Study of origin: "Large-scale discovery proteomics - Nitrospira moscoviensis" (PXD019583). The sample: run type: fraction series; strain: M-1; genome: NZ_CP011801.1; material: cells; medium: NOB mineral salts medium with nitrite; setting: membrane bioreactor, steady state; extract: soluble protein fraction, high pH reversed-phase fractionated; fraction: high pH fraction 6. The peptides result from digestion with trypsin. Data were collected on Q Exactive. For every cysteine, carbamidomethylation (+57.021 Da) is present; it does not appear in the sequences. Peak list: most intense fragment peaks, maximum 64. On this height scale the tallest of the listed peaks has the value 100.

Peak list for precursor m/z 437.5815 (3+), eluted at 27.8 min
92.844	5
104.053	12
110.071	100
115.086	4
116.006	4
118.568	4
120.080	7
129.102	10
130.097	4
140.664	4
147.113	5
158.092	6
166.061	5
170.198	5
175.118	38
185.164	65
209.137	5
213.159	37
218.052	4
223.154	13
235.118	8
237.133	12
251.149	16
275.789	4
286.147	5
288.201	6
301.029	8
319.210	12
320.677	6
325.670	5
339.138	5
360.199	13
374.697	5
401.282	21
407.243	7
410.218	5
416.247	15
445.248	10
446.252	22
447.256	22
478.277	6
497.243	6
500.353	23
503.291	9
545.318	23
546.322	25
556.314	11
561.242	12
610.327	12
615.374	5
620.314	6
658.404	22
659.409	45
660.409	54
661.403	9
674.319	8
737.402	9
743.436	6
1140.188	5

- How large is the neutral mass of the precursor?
  1309.723 Da, which is the difference m/z − 1.00728 multiplied by 3.

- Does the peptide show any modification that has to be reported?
  Yes, this peptide carries oxidation on M1.

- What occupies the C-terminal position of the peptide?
  R, that is, arginine.

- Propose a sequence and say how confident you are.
  M(+15.99)RQELHVLLR
Estimated probability: 0.99

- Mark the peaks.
  104.05 is M immonium | 110.07 is H immonium | 158.09 is y1-NH3 | 175.12 is y1 | 288.20 is y2 | 319.21 is y5^2+ | 401.28 is y3 | 416.25 is prec-CH4SO^3+ | 497.24 is b4-CH4SO | 500.35 is y4 | 561.24 is b4 | 610.33 is b5-CH4SO

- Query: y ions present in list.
  y1, y2, y3, y4 and y5.

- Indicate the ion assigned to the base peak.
  The signal at m/z 110.071 corresponds to H immonium, namely the immonium ion of histidine.

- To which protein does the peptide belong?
  Spermidine/putrescine import ATP-binding protein PotA (potA, A0A0K2G9S3), residues 201 to 210.